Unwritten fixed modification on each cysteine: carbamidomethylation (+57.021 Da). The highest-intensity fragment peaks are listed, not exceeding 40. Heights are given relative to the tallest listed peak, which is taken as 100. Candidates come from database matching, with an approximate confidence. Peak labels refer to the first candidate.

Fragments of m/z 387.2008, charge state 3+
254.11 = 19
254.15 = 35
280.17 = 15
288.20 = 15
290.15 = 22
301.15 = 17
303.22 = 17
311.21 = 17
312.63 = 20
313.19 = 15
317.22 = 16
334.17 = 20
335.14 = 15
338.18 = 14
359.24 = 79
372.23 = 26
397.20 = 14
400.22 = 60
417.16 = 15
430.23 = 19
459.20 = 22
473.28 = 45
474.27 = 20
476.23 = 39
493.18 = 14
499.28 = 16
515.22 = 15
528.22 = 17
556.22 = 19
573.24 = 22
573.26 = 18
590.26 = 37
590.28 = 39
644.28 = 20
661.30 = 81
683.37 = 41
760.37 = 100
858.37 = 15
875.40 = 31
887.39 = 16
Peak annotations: 290.15 (y2+) | 301.15 (GKD internal) | 334.17 (b7-NH3++) | 400.22 (b4+) | 459.20 (y3-NH3+) | 476.23 (y3+) | 499.28 (b5+) | 573.24 (y4-NH3+) | 590.26 (y4+) | 644.28 (y5-NH3+) | 661.30 (y5+) | 760.37 (y6+) | 858.37 (y7-NH3+) | 875.40 (y7+)
ID: VGKDVANWDR
Confidence in the match: 0.99
Formula: C50H78N16O16
Calculated monoisotopic mass: 1158.5782 Da
Error: +2.1 ppm
Matched intensity: 46%
Bonds covered: 6 of 9
Protein match: RbsB-2, ribose ABC transporter, periplasmic D-ribose-binding protein (rbsB-2, Q578Y0)
Residues: 184-193
Order not shown by the fragments: V1-K3, D9-R10

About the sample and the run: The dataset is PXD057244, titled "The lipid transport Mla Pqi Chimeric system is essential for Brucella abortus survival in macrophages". Species: Brucella abortus. Cells lysed with DDM buffer and sonicated; avidin blocking; MpcA-StrepTag affinity purification on MagStrep XT beads; FASP tryptic digestion; LC-MS/MS on a timsTOF Pro. Peptides were generated by digestion with trypsin. Run on timsTOF Pro.